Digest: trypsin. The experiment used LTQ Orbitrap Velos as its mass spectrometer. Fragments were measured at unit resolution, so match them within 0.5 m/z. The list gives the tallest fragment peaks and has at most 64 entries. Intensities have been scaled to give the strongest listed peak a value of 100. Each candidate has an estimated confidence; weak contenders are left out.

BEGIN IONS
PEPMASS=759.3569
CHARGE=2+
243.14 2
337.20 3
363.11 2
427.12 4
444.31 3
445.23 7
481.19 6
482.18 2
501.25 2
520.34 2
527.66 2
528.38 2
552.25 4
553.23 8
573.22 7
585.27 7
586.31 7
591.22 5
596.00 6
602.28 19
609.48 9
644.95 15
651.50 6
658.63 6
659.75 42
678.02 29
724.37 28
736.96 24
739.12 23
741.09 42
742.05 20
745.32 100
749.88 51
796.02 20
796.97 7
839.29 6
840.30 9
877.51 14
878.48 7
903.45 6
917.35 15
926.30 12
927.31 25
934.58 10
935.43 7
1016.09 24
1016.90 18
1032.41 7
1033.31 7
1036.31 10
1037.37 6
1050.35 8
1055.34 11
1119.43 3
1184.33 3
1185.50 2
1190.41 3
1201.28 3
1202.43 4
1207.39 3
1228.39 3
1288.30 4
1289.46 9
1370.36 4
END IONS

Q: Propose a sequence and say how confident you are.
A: EVSFQSTGESEWK[Label:2H(4)]
Chance of being right: 0.99
Other candidates: none in contention

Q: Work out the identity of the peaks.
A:
* 749.88 = precursor-H2O++
* 927.31 = y8
* 739.12 = y6
* 1055.34 = y9
* 1289.46 = y11
* 840.30 = y7
* 553.23 = y4
* 573.22 = b5-H2O
* 445.23 = b4-H2O
* 591.22 = b5
* 1202.43 = y10
* 1184.33 = y10-H2O
* 337.20 = y2

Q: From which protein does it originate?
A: Complement component 1 Q subcomponent-binding protein, mitochondrial (C1QBP, Q07021), residues 208 to 220.

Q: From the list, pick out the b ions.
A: b5.

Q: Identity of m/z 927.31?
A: At m/z 927.31: y8, corresponding to the last 8 residues (STGESEWK), charge 1+.